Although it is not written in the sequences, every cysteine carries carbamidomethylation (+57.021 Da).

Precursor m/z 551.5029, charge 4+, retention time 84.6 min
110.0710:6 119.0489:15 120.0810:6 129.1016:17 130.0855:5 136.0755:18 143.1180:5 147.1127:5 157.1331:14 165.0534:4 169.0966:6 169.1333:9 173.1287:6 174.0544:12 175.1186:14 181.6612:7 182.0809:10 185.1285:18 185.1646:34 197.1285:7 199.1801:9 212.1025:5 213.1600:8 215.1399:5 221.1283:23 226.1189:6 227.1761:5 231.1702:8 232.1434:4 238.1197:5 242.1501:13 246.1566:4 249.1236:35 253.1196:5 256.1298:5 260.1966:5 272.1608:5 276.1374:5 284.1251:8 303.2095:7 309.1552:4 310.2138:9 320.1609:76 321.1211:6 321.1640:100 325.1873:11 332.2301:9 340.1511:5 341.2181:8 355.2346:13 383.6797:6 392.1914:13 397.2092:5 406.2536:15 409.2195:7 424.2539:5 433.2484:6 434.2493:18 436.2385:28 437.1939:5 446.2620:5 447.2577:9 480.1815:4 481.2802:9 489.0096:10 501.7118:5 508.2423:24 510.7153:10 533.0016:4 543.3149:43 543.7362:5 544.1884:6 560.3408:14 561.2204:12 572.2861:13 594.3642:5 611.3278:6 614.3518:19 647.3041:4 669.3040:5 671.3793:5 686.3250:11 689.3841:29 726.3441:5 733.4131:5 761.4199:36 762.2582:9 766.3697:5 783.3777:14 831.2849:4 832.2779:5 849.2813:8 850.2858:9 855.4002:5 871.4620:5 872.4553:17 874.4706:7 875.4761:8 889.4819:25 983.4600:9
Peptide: ESHPHDVAM(ox)TVEAPNYYAR
Probability correct: 0.90
Modified residues: oxidation on M9 | Elemental formula: C95H139N27O32S | Share of listed intensity explained: 12% | Backbone bonds with an ion: 9 of 18 | From protein: Inosine-5'-monophosphate dehydrogenase (guaB, P9WKI7) | Protein positions: 511-529 | Neutral mass: 2201.982 Da
Assignments: Imm-H 110.0710; Imm-Y 136.0755; y1 175.1186; y2 246.1566; y6-NH3++ 383.6797; y6++ 392.1914; y3 409.2195; b8++ 437.1939; b9-H2O++ 501.7118; b9++ 510.7153; y4 572.2861; y5-NH3 669.3040; y5 686.3250; y6 783.3777; y8 983.4600
Another precursor seems to contribute: VLQFAPGELK (2+), giving y1 147.1127; b2 213.1600; y2 260.1966; b3 341.2181; y4 446.2620; y5 543.3149; y6 614.3518; y7 761.4199; y8 889.4819

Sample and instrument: Material from Mycobacterium tuberculosis H37Rv was analysed. Digestion enzyme: trypsin. Instrument: Orbitrap Eclipse.